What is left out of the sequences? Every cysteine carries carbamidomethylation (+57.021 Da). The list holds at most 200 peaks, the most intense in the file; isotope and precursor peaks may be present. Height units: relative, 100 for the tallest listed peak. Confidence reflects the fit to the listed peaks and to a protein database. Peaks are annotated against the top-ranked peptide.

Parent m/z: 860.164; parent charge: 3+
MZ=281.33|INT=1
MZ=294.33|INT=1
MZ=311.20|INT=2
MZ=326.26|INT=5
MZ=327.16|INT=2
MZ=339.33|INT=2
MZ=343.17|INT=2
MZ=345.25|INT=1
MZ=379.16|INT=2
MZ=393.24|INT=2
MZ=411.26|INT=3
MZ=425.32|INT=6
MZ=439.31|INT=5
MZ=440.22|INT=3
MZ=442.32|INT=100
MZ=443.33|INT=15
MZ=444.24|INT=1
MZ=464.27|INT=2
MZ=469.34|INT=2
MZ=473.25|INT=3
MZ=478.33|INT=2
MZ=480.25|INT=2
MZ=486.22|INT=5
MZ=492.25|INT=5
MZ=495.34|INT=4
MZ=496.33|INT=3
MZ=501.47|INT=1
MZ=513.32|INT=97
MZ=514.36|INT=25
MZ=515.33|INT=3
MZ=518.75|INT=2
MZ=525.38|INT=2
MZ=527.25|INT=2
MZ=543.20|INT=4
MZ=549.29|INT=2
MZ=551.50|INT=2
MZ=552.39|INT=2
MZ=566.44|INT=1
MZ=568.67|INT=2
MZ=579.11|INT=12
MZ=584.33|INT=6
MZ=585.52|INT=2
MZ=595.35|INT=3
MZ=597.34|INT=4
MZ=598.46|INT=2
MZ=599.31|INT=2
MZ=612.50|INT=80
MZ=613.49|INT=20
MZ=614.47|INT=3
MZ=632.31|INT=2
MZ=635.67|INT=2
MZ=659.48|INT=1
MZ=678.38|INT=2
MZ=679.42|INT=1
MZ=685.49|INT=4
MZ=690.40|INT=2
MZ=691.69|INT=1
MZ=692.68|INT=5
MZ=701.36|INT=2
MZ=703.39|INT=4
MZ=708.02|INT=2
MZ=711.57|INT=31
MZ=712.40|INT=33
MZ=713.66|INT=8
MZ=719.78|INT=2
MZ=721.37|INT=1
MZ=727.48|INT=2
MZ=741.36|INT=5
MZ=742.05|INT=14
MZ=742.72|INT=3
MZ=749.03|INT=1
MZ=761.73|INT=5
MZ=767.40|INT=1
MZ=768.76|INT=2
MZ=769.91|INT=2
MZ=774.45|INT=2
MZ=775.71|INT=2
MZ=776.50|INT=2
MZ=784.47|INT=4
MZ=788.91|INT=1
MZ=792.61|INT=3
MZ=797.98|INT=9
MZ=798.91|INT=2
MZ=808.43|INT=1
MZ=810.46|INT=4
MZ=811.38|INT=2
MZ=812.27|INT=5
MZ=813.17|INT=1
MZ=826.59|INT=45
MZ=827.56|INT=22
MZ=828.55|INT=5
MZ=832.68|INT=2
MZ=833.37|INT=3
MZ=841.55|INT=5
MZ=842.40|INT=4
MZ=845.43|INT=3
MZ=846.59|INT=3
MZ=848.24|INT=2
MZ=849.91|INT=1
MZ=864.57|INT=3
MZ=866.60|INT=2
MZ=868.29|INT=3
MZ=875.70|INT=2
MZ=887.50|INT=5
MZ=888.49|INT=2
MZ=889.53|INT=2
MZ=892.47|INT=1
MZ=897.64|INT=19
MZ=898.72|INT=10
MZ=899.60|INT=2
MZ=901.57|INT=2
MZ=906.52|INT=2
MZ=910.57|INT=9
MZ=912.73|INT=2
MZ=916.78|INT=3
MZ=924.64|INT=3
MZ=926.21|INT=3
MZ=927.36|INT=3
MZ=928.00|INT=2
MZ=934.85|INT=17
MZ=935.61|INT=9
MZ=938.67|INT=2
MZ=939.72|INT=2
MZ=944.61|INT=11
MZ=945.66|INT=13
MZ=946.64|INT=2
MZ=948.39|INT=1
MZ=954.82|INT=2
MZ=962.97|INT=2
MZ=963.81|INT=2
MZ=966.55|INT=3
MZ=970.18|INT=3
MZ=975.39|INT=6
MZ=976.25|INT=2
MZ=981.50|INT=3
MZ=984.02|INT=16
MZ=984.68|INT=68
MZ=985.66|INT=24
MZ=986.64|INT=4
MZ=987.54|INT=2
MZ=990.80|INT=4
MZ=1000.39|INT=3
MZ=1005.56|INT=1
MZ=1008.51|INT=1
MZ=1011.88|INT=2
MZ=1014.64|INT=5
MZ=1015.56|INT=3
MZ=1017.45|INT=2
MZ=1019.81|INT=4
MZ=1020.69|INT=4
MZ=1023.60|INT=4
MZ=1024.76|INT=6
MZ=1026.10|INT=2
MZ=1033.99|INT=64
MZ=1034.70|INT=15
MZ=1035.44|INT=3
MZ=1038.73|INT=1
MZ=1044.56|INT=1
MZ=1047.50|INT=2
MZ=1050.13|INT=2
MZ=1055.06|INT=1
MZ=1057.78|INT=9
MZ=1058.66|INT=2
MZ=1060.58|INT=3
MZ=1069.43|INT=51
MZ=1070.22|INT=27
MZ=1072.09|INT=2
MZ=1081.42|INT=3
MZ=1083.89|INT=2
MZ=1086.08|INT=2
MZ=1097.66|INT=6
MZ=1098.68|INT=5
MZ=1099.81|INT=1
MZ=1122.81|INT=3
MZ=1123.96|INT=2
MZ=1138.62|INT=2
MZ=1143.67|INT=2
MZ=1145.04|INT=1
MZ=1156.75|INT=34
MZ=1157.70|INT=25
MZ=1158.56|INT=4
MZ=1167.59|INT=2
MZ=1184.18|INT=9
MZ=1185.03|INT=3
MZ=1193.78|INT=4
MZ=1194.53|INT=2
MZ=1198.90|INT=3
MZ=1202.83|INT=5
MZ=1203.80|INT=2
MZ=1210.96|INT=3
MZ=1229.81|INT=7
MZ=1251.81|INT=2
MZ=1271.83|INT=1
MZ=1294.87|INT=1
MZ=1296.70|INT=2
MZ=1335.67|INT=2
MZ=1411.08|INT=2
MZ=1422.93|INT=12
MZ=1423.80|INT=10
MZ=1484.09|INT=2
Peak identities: 442.32: y4, 513.32: y5, 612.50: y6, 711.57: y7, 826.59: y8, 897.64: y9, 984.68: y10, 1422.93: y14, 712.40: y14^2, 1014.64: y21^2, 1057.78: b12, 1156.75: b13, 579.11: b13^2, 797.98: b17^2, 841.55: b18^2, 934.85: b20^2, 984.02: b21^2, 1033.99: b22^2, 1069.43: b23^2, 1202.83: b26^2, 425.32: y4-17, 443.33: y4 M+1, 514.36: y5 M+1, 613.49: y6 M+1, 827.56: y8 M+1, 898.72: y9 M+1, 985.66: y10 M+1, 1058.66: b12 M+1, 1157.70: b13 M+1, 1423.80: y14 M+1
Candidate sequences:
  LVGPIAGGIHAAVPDLLSADVVAPGLR [99%]
Modifications: none
Chemical formula: C117H196N32O33
Monoisotopic mass: 2577.4643 Da
Explained intensity: 63%
Cleavages seen: 11 of 26
Stretches of unproven order: L1-A6, G7-A12, P14-L17, P24-L26

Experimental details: Material from Cutibacterium granulosum DSM 20700 was analysed. Protease used: trypsin. For these measurements the instrument was Orbitrap Fusion Lumos and fragmentation was done by CID. Fragments were measured at unit resolution, so match them within 0.5 m/z.